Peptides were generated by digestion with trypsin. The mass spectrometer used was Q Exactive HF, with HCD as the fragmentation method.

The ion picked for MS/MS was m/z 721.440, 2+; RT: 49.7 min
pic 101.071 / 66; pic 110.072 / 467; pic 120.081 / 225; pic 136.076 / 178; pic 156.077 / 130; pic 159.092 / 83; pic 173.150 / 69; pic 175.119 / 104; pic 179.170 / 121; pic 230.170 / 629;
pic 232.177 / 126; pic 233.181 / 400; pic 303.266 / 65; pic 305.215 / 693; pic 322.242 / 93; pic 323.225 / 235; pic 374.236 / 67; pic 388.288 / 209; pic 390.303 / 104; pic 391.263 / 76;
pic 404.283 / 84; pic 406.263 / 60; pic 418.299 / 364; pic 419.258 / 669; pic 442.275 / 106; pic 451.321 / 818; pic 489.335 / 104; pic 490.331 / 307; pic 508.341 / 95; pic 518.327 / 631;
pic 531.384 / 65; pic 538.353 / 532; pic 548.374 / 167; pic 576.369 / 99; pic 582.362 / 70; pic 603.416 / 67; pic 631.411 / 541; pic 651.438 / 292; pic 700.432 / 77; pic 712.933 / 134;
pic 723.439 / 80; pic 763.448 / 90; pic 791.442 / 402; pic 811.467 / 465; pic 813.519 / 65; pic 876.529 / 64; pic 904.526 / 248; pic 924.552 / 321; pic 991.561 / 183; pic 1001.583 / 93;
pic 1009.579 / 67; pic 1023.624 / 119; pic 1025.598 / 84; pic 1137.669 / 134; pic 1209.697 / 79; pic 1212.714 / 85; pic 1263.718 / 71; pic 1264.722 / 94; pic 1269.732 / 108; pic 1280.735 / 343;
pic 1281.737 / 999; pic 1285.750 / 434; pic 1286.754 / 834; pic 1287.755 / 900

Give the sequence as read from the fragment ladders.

The neutral mass of the precursor (m/z 721.440, 2+) is 1440.865 Da.

y series read C-terminus first; origin at water plus a proton (19.018):
y1 451.321: +432.303 = K(+304.21)
y2 538.353: +87.032 = S
y3 651.438: +113.085 = L/I
y4 811.467: +160.029 = C(+57.02)
y5 924.552: +113.085 = L/I
y6 1023.624: +99.072 = V
Spacing between the final y ion and MH+: 418.25 = N with the terminal +304.21

Here is the b series, read from the N-terminus and starting from a proton (1.007):
b1 419.258: +418.251 = N with the terminal +304.21
b2 518.327: +99.069 = V
b3 631.411: +113.084 = L/I
b4 791.442: +160.031 = C(+57.02)
b5 904.526: +113.084 = L/I
b6 991.561: +87.035 = S
From the last b ion to the whole peptide (MH+, less water): 432.30 = K(+304.21)

Calculated mass 1440.862 Da; matched peptide [TMTpro]-NVLC[Carbamidomethyl]LSK[TMTpro]. Caveat: nothing in these steps tells L from I.

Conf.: 0.99
What each peak is: [(451.32, "y1"), (538.35, "y2"), (651.44, "y3"), (811.47, "y4"), (924.55, "y5"), (1023.62, "y6"), (419.26, "b1"), (518.33, "b2"), (631.41, "b3"), (791.44, "b4"), (904.53, "b5"), (991.56, "b6"), (391.26, "a1"), (490.33, "a2"), (603.42, "a3"), (763.45, "a4"), (876.53, "a5"), (712.93, "prec-NH3++"), (305.22, "cleaved tag")]